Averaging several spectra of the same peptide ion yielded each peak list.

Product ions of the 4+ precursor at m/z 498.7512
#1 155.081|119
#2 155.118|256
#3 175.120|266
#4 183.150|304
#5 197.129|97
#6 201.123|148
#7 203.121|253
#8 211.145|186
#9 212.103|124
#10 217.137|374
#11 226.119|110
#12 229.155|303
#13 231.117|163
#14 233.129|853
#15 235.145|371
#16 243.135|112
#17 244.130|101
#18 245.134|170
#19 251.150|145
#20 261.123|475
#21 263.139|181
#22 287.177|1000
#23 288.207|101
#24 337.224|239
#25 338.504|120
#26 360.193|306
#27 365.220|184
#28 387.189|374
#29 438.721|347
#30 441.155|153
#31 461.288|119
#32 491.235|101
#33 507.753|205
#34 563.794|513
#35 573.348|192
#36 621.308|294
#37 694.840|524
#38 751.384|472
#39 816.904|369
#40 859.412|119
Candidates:
#1 PYVMLFDLHGMDERLR, probability 0.99
Mods: none; Bond coverage: 11 of 15; Protein match: NADH-quinone oxidoreductase subunit C/D (nuoC, P33599); Position in protein: 66-81; Order not fixed by the main ion series: P1-Y2, G10-D12, E13-R14
Peak assignments:
#1 155.081|119 "none"
#2 155.118|256 "none"
#3 175.120|266 "y(1)+"
#4 183.150|304 "none"
#5 197.129|97 "none"
#6 201.123|148 "none"
#7 203.121|253 "internal VM-CO"
#8 211.145|186 "none"
#9 212.103|124 "none"
#10 217.137|374 "internal ML-CO"
#11 226.119|110 "none"
#12 229.155|303 "none"
#13 231.117|163 "internal VM"
#14 233.129|853 "a(2)+"
#15 235.145|371 "internal YV-CO"
#16 243.135|112 "none"
#17 244.130|101 "none"
#18 245.134|170 "internal ML"
#19 251.150|145 "internal LH"
#20 261.123|475 "b(2)+"
#21 263.139|181 "internal YV"
#22 287.177|1000 "y(4)++"
#23 288.207|101 "y(2)+"
#24 337.224|239 "none"
#25 338.504|120 "y(8)+++"
#26 360.193|306 "b(3)+"
#27 365.220|184 "none"
#28 387.189|374 "none"
#29 438.721|347 "y(7)++"
#30 441.155|153 "internal HGMD"
#31 461.288|119 "none"
#32 491.235|101 "b(4)+"
#33 507.753|205 "none"
#34 563.794|513 "y(9)++"
#35 573.348|192 "y(4)+"
#36 621.308|294 "y(10)++"
#37 694.840|524 "y(11)++"
#38 751.384|472 "b(6)+"
#39 816.904|369 "y(13)++"
#40 859.412|119 "y(7)-NH3+"

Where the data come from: The sample is from Escherichia coli. MS/MS fragmentation: HCD.